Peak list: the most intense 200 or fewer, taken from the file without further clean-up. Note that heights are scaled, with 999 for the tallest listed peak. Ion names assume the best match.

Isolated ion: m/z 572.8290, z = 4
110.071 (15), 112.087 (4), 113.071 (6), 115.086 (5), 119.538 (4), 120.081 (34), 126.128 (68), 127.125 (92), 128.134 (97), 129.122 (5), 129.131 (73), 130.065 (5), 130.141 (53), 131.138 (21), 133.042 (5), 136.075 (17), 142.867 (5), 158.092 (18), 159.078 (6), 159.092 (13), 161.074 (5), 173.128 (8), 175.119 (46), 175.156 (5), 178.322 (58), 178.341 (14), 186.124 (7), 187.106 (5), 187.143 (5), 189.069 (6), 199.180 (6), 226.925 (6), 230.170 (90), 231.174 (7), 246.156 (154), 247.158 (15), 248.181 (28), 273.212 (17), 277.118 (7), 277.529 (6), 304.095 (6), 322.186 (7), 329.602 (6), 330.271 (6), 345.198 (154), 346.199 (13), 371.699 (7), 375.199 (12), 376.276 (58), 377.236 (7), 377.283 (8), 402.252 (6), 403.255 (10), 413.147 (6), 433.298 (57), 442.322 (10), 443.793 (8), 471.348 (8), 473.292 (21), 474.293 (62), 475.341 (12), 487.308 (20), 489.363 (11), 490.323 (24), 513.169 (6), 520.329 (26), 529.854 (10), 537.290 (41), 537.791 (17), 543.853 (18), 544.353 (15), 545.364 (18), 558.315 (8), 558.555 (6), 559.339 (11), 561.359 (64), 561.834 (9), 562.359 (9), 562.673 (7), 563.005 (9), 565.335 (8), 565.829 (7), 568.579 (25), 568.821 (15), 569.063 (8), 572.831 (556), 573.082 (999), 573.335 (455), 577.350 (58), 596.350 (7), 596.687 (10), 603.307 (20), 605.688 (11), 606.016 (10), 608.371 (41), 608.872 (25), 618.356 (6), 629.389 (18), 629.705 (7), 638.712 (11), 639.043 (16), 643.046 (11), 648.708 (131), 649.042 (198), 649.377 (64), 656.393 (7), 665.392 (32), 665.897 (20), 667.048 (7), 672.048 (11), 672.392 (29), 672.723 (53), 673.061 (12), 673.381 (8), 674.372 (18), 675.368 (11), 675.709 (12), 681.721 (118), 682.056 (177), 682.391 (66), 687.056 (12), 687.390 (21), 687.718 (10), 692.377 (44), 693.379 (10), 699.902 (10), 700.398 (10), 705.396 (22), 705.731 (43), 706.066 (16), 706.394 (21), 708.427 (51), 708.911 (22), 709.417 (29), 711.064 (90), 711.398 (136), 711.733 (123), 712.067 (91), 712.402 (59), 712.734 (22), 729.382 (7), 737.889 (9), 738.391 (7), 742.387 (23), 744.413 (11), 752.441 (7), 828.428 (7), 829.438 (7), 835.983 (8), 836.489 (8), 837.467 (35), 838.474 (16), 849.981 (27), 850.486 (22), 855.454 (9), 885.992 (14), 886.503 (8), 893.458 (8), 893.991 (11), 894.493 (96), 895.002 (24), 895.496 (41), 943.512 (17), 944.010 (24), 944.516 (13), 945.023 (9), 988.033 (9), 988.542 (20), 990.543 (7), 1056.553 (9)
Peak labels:
175.119,y_1
246.156,y_2
375.199,y_3
603.307,y_5
537.290,y_9++
648.708,y_15+++
345.198,b_1
443.793,b_4++
487.308,b_5++
543.853,b_6++
608.371,b_7++
665.392,b_8++
708.911,b_9++
562.673,b_11+++
605.688,b_12+++
638.712,b_13+++
681.721,b_14+++
705.396,b_15+++
158.092,y_1-NH3
742.387,y_6-NH3
371.699,y_6-NH3++
1056.553,y_9-NH3
656.393,b_8-H2O++
699.902,b_9-H2O++
568.579,precursor-NH3++++
572.831,precursor++++
112.087,imm(R-NH3)
230.170,intact tag
126.128,reporter ion
127.125,reporter ion
128.134,reporter ion
129.131,reporter ion
130.141,reporter ion
131.138,reporter ion
231.174,intact tag iso1
247.158,y_2 iso1
346.199,b_1 iso1
537.791,y_9++ iso1
544.353,b_6++ iso1
563.005,b_11+++ iso1
573.082,precursor++++ iso1
573.335,precursor++++ iso2
608.872,b_7++ iso1
639.043,b_13+++ iso1
649.042,y_15+++ iso1
649.377,y_15+++ iso2
665.897,b_8++ iso1
682.056,b_14+++ iso1
682.391,b_14+++ iso2
700.398,b_9-H2O++ iso1
705.731,b_15+++ iso1
706.066,b_15+++ iso2
706.394,b_15+++ iso3
709.417,b_9++ iso1
Potential peptides:
#1 (+229.16)-N(+0.98)LK(+229.16)ASLENSLREVEAR [0.99]
Mods: a TMT 6/10/11-plex tag on the N-terminus, deamidation on N1 and a TMT 6/10/11-plex tag on K3
Formula: C92[13C]8H172N26[15N]2O32
Explained intensity: 65%
Bond coverage: 12 of 15
Source protein: Keratin, type I cytoskeletal 18 (KRT18, P05783)
Protein positions: 315-330
Precursor neutral mass: 2287.287 Da
Order taken from the database: L2-A4, L10-R11

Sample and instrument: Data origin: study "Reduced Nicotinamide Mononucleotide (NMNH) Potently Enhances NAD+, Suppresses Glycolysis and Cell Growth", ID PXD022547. The sample comes from Homo sapiens. enzyme=trypsin. Precursors were fragmented using HCD; instrument: Orbitrap Fusion Lumos.